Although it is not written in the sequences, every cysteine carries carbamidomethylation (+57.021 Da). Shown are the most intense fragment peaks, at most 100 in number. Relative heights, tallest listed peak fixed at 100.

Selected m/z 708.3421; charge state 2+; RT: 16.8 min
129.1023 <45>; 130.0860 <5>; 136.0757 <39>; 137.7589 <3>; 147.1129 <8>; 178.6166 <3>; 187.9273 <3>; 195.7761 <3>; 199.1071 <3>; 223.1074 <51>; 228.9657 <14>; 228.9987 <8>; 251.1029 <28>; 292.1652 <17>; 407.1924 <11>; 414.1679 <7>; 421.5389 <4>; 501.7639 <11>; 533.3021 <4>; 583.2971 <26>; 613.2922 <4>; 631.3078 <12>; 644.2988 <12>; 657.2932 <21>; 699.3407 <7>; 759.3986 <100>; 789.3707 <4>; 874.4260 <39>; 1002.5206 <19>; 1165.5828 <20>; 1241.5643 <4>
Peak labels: y1 +K = 147.1129, y4 +RTE = 533.3021, y6 +PE = 759.3986, y7 +D = 874.4260, y8 +K = 1002.5206, y8^2+ = 501.7639, y9 +Y = 1165.5828, y9^2+ = 583.2971, b2 +SY = 251.1029, b3 +Y = 414.1679, b5 +KD = 657.2932, y1-H2O = 129.1023, y1-NH3 = 130.0860, a2 = 223.1074, p-H2O^2+ = 699.3407, internal-YK = 292.1652, internal-YKD = 407.1924, internal-PERTE = 613.2922, imm Y = 136.0757
Rank 1: SYYKDPERTEK
Probability correct: 0.99
PTMs: none | Calculated monoisotopic mass: 1414.6729 Da | Mass error: -2.3 ppm | Explained intensity: 86% | Backbone bonds with an ion: 6 of 10 | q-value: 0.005 | Measured neutral mass: 1414.670 Da

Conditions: Digestion was done with trypsin. Fragmentation by HCD; spectra measured on Orbitrap Exploris 480.